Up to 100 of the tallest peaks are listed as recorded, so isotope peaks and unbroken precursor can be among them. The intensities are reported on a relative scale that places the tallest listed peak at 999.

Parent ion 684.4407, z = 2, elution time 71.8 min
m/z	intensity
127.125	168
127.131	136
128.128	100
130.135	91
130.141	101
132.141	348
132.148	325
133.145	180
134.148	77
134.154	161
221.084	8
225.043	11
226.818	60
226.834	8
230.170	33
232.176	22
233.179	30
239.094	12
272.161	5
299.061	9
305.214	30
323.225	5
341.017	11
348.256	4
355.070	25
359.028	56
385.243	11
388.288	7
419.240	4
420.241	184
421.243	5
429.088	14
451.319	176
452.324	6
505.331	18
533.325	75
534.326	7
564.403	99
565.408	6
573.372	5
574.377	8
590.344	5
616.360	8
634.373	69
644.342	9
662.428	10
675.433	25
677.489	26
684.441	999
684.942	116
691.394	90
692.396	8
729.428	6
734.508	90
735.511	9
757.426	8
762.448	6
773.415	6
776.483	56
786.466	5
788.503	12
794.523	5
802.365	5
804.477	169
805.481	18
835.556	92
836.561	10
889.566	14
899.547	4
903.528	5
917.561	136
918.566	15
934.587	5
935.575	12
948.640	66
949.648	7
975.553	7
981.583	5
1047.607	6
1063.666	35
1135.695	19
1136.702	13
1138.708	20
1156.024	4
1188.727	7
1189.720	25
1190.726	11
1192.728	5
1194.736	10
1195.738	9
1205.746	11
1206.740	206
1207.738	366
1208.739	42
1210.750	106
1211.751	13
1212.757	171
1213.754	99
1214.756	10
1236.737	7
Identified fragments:
ion	m/z
y1	451.319
y2	564.403
y3	677.489
y4	734.508
y5	835.556
y6	948.640
b1	420.241
b2	533.325
b3	634.373
b4	691.394
b5	804.477
b6	917.561
b3-H2O	616.360
b5-H2O	786.466
b6-H2O	899.547
a2	505.331
a5	776.483
a6	889.566
prec-H2O 2+	675.433
prec 2+	684.441
int. ITG	272.161
int. ITGL	385.243
whole tag	305.214
tag reporter	127.125
tag reporter	127.131
tag reporter	128.128
tag reporter	130.135
tag reporter	130.141
tag reporter	132.141
tag reporter	132.148
tag reporter	133.145
tag reporter	134.148
tag reporter	134.154
b1 13C	421.243
y1 13C	452.324
b2 13C	534.326
y2 13C	565.408
prec 2+ 13C	684.942
b4 13C	692.396
y4 13C	735.511
b5 13C	805.481
y5 13C	836.561
b6 13C	918.566
y6 13C	949.648
Peptide call: (tmtpro)-DITGLIK(tmtpro) - 99%
Modifications: a TMTpro tag on the N-terminus and a TMTpro tag on K7; Chemical formula: C50[13C]14H112N10[15N]4O17; Theoretical neutral mass: 1366.8681 Da; Precursor error: -0.9 ppm; Bonds covered: 6 of 6; From protein: Methyl-accepting chemotaxis protein (mcp, Q6MNZ1); Location: 500-506; Taxon: Bdellovibrio bacteriovorus; Measured neutral mass: 1366.867 Da

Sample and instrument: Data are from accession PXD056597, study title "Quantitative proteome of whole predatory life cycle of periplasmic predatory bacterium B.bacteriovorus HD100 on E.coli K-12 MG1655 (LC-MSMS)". Derived from Bdellovibrio bacteriovorus HD100. The sample: strain: HD100 and K-12 MG1655; material: cell pellet; genotype: wild type; medium: Ca/HEPES buffer. Cleavage enzyme: trypsin. The mass spectrometer was Orbitrap Fusion Lumos.